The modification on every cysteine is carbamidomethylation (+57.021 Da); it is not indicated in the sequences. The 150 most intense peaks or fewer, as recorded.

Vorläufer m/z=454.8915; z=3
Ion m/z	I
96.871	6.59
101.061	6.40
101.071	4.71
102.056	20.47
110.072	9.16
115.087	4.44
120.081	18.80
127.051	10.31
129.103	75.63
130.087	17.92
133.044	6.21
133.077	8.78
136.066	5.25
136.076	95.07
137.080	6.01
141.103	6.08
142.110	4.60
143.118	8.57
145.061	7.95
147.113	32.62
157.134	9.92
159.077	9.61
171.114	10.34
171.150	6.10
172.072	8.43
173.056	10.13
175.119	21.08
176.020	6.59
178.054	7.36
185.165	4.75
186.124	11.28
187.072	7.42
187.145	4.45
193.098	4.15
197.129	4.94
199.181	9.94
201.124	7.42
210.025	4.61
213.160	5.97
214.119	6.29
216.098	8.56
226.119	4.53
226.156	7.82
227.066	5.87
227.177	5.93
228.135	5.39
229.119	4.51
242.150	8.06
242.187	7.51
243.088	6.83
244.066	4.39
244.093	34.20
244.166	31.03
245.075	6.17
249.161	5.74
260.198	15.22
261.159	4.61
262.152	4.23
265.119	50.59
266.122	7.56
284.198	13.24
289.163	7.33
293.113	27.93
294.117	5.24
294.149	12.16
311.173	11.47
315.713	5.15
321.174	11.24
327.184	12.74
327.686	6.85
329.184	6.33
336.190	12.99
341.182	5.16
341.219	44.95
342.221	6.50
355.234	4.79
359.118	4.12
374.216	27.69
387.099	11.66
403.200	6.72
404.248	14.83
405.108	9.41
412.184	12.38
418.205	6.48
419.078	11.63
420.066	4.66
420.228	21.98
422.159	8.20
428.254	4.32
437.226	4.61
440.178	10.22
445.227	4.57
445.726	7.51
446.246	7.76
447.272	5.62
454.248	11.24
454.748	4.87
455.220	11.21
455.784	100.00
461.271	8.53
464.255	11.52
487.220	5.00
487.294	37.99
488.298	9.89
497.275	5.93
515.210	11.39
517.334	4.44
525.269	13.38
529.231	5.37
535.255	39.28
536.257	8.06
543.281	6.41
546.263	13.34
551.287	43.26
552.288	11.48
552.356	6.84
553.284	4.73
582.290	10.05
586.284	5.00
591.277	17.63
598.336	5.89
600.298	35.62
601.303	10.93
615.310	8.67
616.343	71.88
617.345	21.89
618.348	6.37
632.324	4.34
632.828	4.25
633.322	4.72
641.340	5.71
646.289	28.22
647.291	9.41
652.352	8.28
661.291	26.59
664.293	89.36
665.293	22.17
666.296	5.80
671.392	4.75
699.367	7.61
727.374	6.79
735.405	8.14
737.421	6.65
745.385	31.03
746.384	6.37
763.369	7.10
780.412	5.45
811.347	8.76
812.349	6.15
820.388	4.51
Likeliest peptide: LKGEN[Deamidated]GVEDCLK, strong, 95%
Monoisotopic mass: 1361.6497 Da
Error: +2.2 ppm
Order not fixed by the main ion series: L1-K2, G3-E4
Fragment annotation: immonium E = 102.056 | y1-H2O = 129.103 | y1-NH3 = 130.087 | immonium C(cam) = 133.044 | b3-H2O^2+ = 141.103 | y1 = 147.113 | b2 = 242.187 | y2 = 260.198 | b7-H2O^2+ = 341.182 | GEN[Deamidated]G internal = 359.118 | EDC-H2O internal = 387.099 | y3-NH3 = 403.200 | EDC internal = 405.108 | y3 = 420.228 | b4 = 428.254 | b5-H2O = 525.269 | y4 = 535.255 | y4 iso1 = 536.257 | b5 = 543.281 | b6-H2O = 582.290 | b6 = 600.298 | b6 iso1 = 601.303 | y5-H2O = 646.289 | y5-H2O iso1 = 647.291 | y5 = 664.293 | y5 iso1 = 665.293 | y5 iso2 = 666.296 | b7 = 699.367 | y6 = 763.369 | y7 = 820.388

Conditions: Origin (species): Saccharomyces cerevisiae. FLAG-tagged Xrn1 interactome affinity purified from yeast, separated by SDS-PAGE, in-gel trypsin digestion, LC-MS/MS on Q Exactive. Recorded for this sample: treatment: anti-FLAG pull-down (bait Xrn1-FLAG); extract: SDS-PAGE in-gel tryptic digest. Protease for the digest: trypsin. Mass spectrometer Q Exactive, fragmentation HCD.